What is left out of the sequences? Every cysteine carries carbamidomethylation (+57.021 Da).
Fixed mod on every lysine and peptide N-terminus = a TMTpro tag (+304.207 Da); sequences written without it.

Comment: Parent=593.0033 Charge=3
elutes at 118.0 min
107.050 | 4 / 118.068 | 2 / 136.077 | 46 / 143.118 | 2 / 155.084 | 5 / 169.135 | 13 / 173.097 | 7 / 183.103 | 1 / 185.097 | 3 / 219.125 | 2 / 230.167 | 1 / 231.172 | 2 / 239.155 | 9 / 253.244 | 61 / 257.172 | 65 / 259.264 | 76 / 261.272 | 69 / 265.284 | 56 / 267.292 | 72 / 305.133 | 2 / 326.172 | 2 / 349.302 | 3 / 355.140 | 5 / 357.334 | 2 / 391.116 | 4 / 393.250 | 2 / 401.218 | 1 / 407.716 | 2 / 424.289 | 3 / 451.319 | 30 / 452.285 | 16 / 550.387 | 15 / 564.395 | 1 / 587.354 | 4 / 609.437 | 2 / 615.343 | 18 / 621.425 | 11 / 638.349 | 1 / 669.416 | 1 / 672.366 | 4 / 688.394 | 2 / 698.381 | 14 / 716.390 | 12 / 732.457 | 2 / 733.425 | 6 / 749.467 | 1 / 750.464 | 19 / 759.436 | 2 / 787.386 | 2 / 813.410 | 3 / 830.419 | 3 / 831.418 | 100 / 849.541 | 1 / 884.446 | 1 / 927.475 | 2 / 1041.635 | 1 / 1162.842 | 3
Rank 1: FYTDPVEAVK - 0.99
Chemical formula: C71[13C]14H131N13[15N]4O23 | Precursor mass error: -4.2 ppm | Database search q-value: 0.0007 | Neutral mass: 1775.988 Da
Annotation:
107.050 | 4 (none) / 118.068 | 2 (none) / 136.077 | 46 (imm Y) / 143.118 | 2 (none) / 155.084 | 5 (none) / 169.135 | 13 (none) / 173.097 | 7 (none) / 183.103 | 1 (none) / 185.097 | 3 (none) / 219.125 | 2 (none) / 230.167 | 1 (none) / 231.172 | 2 (none) / 239.155 | 9 (none) / 253.244 | 61 (none) / 257.172 | 65 (none) / 259.264 | 76 (none) / 261.272 | 69 (none) / 265.284 | 56 (none) / 267.292 | 72 (none) / 305.133 | 2 (none) / 326.172 | 2 (internal PVE) / 349.302 | 3 (none) / 355.140 | 5 (none) / 357.334 | 2 (none) / 391.116 | 4 (none) / 393.250 | 2 (none) / 401.218 | 1 (none) / 407.716 | 2 (none) / 424.289 | 3 (a1) / 451.319 | 30 (y1) / 452.285 | 16 (b1) / 550.387 | 15 (y2) / 564.395 | 1 (none) / 587.354 | 4 (a2) / 609.437 | 2 (none) / 615.343 | 18 (b2) / 621.425 | 11 (y3) / 638.349 | 1 (none) / 669.416 | 1 (none) / 672.366 | 4 (none) / 688.394 | 2 (a3) / 698.381 | 14 (b3-H2O) / 716.390 | 12 (b3) / 732.457 | 2 (y4-H2O) / 733.425 | 6 (none) / 749.467 | 1 (none) / 750.464 | 19 (y4) / 759.436 | 2 (none) / 787.386 | 2 (none) / 813.410 | 3 (b4-H2O) / 830.419 | 3 (none) / 831.418 | 100 (b4) / 849.541 | 1 (y5) / 884.446 | 1 (none) / 927.475 | 2 (none) / 1041.635 | 1 (none) / 1162.842 | 3 (none)

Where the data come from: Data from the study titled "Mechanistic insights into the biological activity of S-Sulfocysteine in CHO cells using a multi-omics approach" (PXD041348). The sample comes from Cricetulus griseus. enzyme=trypsin. Instrument of acquisition: timsTOF Pro.